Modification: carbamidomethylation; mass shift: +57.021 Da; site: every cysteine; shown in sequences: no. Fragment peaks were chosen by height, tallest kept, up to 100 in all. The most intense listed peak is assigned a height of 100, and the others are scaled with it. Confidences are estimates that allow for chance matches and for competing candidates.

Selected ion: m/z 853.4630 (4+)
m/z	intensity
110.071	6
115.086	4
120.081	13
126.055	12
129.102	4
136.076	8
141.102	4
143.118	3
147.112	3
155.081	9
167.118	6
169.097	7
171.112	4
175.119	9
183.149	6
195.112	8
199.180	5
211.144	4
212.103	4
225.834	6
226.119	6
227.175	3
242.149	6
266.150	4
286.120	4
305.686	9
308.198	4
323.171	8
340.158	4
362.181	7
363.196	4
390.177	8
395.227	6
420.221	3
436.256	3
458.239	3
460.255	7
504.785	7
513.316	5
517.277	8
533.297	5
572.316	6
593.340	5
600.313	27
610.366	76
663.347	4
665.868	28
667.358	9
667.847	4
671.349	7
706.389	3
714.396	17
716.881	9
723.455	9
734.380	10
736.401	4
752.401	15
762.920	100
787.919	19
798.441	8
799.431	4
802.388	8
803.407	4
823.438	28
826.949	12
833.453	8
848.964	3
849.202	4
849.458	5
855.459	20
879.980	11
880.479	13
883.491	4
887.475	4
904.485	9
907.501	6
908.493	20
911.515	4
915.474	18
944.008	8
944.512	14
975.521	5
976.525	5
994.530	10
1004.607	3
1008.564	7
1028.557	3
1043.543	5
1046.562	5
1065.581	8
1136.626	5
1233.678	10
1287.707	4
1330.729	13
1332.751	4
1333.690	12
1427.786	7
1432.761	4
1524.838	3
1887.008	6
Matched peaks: F immonium at 120.081, AP-CO internal at 141.102, AV-CO internal at 143.118, PG internal at 155.081, PP-CO internal at 167.118, AP internal at 169.097, AV internal at 171.112, y(1) at 175.119, PL-CO internal at 183.149, PP internal at 195.112, PL internal at 211.144, PGG internal at 212.103, GAP internal at 226.119, AVA internal at 242.149, APP internal at 266.150, PGM internal at 286.120, y(6)²⁺ at 305.686, PLP internal at 308.198, GAPP internal at 323.171, PGGGA internal at 340.158, a(5) at 362.181, b(5) at 390.177, PPLS internal at 395.227, PPPAG internal at 420.221, PGPAL internal at 436.256, PPPPA internal at 460.255, y(10)²⁺ at 504.785, y(5) at 513.316, PPPPAG internal at 517.277, y(11)²⁺ at 533.297, a(7) at 572.316, y(6)-NH3 at 593.340, b(7) at 600.313, y(6) at 610.366, y(14)²⁺ at 665.868, y(15)²⁺ at 714.396, y(7) at 723.455, y(16)²⁺ at 762.920, y(17)²⁺ at 798.441, y(18)²⁺ at 826.949, prec-H2O⁴⁺ at 848.964, prec-NH3⁴⁺ at 849.202, prec-NH3⁴⁺ M+1 at 849.458, y(19)²⁺ at 883.491, b(10) at 907.501, y(9) at 911.515, b(11)-H2O at 976.525, b(11) at 994.530, y(10) at 1008.564, y(11) at 1065.581, y(12) at 1136.626, y(13) at 1233.678, y(14) at 1330.729, b(16) at 1333.690, y(15) at 1427.786, b(17) at 1432.761, y(16) at 1524.838, b(23) at 1887.008
Plausible peptides:
1. GAGGFPLPPLSPGGGAVAAALGAPPPPAGPGMLPGPALR - 0.99
PTMs: none | Chemical formula: C157H248N42O41S | Calculated monoisotopic mass: 3409.8333 Da | Protein match: SWI/SNF-related matrix-associated actin-dependent regulator of chromatin subfamily D member 2 (SMARCD2, Q92925) | Location: 5-43 | Organism: Homo sapiens | Neutral mass: 3409.823 Da | Stretches of unproven order: G1-F5, P6-L7, P8-L10, P12-A16, G31-M32, G35-L38

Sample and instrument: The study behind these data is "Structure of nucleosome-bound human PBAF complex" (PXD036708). The origin of the sample is Homo sapiens. PBAF (expressed in Expi293F cells) mixed 1:1 with acetylated nucleosome plus ADP-BeF3, cross-linked with DSS, acetone precipitated, reduced, alkylated, trypsin digested, C18 desalted; EASY-nLC, Q Exactive DDA, pLink2 analysis. Sample details: strain: Expi293F; material: purified recombinant PBAF complex bound to acetylated nucleosome; treatment: DSS cross-linking with ADP-BeF3. Protease: trypsin. Spectra were acquired by HCD fragmentation; the instrument was Q Exactive.